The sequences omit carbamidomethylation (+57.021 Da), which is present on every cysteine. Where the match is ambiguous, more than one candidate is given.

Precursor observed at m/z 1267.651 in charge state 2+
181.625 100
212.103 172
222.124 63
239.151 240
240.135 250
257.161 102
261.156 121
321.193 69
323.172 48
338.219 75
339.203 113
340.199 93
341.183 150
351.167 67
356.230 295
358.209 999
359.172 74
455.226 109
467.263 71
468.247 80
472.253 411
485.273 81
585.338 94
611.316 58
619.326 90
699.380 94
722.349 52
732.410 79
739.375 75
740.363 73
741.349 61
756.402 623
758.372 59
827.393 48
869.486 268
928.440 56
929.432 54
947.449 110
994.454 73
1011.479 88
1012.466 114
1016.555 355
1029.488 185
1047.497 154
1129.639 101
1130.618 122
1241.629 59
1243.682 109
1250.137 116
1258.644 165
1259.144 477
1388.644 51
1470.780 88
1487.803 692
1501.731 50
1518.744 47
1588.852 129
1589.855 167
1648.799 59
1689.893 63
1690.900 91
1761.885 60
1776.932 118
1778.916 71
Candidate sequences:
1. QKVEGSESTTPFNLFIGNLNPNK, probability 99%
Elemental formula: C112H176N30O37
Theoretical neutral mass: 2533.2813 Da
Share of listed intensity explained: 88%
Stretches of unproven order: Q1-K2, G5-E7, P11-F12, N22-K23
Peak labels: [(358.209, "y3"), (1487.803, "y13"), (756.402, "y7"), (1259.144, "p-NH3^2"), (472.253, "y4"), (1016.555, "y9"), (356.230, "b3"), (869.486, "y8"), (240.135, "b2-NH3"), (239.151, "b2-H2O"), (1029.488, "b10-H2O"), (212.103, "int. NP"), (1589.855, "y14 M+1"), (1258.644, "p-H2O^2"), (1047.497, "b10"), (341.183, "y3-NH3"), (1588.852, "y14"), (261.156, "y2"), (1776.932, "y16"), (339.203, "b3-NH3"), (1243.682, "y11"), (455.226, "y4-NH3"), (257.161, "b2"), (1129.639, "y10"), (699.380, "y6"), (585.338, "y5"), (340.199, "y3-H2O"), (1690.900, "y15 M+1"), (619.326, "int. PFNLF"), (1470.780, "y13-NH3"), (485.273, "b4"), (468.247, "b4-NH3"), (732.410, "int. PFNLFI"), (338.219, "b3-H2O"), (739.375, "y7-NH3"), (359.172, "int. PFN"), (740.363, "b7-H2O"), (467.263, "b4-H2O"), (1689.893, "y15"), (741.349, "b7-NH3"), (1761.885, "b16-NH3"), (1648.799, "b15-NH3"), (758.372, "b7"), (611.316, "b6-H2O"), (928.440, "b9-H2O"), (929.432, "b9-NH3"), (1388.644, "b13-NH3"), (1501.731, "b14-NH3"), (827.393, "b8-H2O"), (1518.744, "b14")]

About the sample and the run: In terms of species, the sample is from Cricetulus griseus. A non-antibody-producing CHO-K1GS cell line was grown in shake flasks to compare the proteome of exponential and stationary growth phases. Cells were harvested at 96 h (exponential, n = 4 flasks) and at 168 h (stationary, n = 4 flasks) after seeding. Experimental condition: strain: CHO-K1GS (non-antibody producing); material: cell pellet; medium: CD FortiCHO with 4 mM L-glutamine; treatment: cycloheximide before harvest; dose: 100 µg/ml for 5 min; time: 96 h (exponential phase). The protein sample was treated with trypsin for digestion. Spectra were recorded on Orbitrap Eclipse using HCD fragmentation.